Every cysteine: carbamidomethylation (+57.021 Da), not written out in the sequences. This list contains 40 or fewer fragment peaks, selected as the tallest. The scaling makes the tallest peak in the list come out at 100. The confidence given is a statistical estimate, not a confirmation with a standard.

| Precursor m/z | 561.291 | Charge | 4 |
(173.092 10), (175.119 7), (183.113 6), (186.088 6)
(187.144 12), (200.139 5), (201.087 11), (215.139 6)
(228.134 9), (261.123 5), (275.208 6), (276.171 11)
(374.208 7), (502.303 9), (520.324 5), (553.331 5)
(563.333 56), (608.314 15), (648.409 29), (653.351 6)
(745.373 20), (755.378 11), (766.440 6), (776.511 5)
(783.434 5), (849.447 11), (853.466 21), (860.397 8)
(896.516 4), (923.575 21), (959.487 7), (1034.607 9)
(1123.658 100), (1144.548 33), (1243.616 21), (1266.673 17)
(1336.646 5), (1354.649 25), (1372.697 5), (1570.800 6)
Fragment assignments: 175.12 y1 +R | 608.31 y6 | 745.37 y7 +H | 860.40 y8 +D | 1144.55 y11 +GQV | 1243.62 y12 +V | 1354.65 y13-NH3 | 755.38 b6-NH3 | 853.47 b7-H2O
Putative peptide: QCKLELVQVGQVDHGTAFGR (confidence 0.90)
Chemical formula: C96H156N30O30S
Calculated monoisotopic mass: 2241.1324 Da
Bond coverage: 6 of 19
Measured neutral mass: 2241.135 Da
Order taken from the database: Q1-Q8, G10-V12, G15-G19

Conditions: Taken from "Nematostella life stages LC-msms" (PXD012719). The sample comes from Nematostella vectensis. The protease used was trypsin. Instrument of acquisition: Q Exactive. Note that fragments of known charge are reported as if singly charged.